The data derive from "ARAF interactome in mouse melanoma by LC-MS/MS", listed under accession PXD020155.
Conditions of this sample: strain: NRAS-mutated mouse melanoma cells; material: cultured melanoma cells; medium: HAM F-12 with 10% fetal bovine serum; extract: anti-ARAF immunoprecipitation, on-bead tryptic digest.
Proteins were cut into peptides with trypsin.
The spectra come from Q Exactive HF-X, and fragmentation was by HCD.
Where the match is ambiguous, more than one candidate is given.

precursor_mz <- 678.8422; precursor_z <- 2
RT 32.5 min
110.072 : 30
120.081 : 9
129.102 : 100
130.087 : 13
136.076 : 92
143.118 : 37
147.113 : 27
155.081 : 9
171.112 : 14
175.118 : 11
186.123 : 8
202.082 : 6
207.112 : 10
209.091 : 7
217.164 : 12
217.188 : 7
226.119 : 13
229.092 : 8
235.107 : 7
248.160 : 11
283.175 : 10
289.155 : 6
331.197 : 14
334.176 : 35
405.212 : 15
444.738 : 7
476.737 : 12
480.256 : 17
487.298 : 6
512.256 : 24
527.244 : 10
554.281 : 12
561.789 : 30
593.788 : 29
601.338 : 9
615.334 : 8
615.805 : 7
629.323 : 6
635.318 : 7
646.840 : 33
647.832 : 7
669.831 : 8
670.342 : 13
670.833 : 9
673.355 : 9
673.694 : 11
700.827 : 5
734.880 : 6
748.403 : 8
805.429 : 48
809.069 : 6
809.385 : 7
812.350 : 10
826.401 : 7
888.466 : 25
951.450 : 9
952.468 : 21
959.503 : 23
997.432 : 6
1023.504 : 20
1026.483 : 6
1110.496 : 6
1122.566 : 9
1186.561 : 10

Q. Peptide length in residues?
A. Residue count: 12.

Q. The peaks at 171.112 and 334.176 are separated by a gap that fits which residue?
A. That is a gap of 163.064, so it matches tyrosine (Y) (residue mass 163.063).

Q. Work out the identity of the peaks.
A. y1 (147.113), y3 (331.197), y4 (487.298), y5 (601.338), y6 (748.403), y7 (805.429), y8 (952.468), y8(2+) (476.737), y9 (1023.504), y9(2+) (512.256), y10 (1186.561), y10(2+) (593.788), b2 (171.112), b3 (334.176), b4 (405.212), b9 (1026.483), y1-H2O (129.102), y1-NH3 (130.087), y8-CH4SO (888.466), y8-CH4SO(2+) (444.738), y9-CH4SO (959.503), y9-CH4SO(2+) (480.256), y10-CH4SO (1122.566), y10-CH4SO(2+) (561.789), a2 (143.118), precursor-CH4SO(2+) (646.840), precursor-H2O(2+) (669.831), YA-CO internal (207.112), YA internal (235.107), F immonium (120.081), Y immonium (136.076)

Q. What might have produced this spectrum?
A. GIYAM[Oxidation]GFNRPSK (99%)

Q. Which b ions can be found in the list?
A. b2, b3, b4 and b9.